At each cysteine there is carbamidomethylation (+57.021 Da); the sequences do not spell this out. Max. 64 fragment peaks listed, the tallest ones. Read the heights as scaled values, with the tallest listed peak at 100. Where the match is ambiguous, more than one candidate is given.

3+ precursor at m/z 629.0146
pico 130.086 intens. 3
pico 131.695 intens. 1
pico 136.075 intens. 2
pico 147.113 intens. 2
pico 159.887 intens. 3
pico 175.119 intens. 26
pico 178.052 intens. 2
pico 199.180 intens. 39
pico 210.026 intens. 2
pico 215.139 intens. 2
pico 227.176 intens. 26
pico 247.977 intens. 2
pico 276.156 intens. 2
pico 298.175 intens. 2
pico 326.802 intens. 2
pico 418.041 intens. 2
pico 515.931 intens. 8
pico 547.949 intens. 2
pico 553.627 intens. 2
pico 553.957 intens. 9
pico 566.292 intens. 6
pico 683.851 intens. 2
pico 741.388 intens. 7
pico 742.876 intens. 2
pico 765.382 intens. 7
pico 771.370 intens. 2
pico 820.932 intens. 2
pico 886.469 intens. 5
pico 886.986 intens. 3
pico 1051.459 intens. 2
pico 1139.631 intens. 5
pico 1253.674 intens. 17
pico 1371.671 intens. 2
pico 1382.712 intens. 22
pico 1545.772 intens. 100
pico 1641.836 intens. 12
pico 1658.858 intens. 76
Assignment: no reliable match

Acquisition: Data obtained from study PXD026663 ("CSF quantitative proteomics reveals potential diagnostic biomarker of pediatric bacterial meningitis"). This one is from Homo sapiens. CSF 50 ul, RapigestSF denaturation, DTT reduction, IAM alkylation, overnight trypsin digestion, desalting; nanoLC (EASY-nLC 1000) Q Exactive Plus, 120 min gradient, DDA HCD. Proteolysis was carried out with trypsin. Peaks come from MaxQuant's processed lists, in which most multiply charged fragments are given as 1+.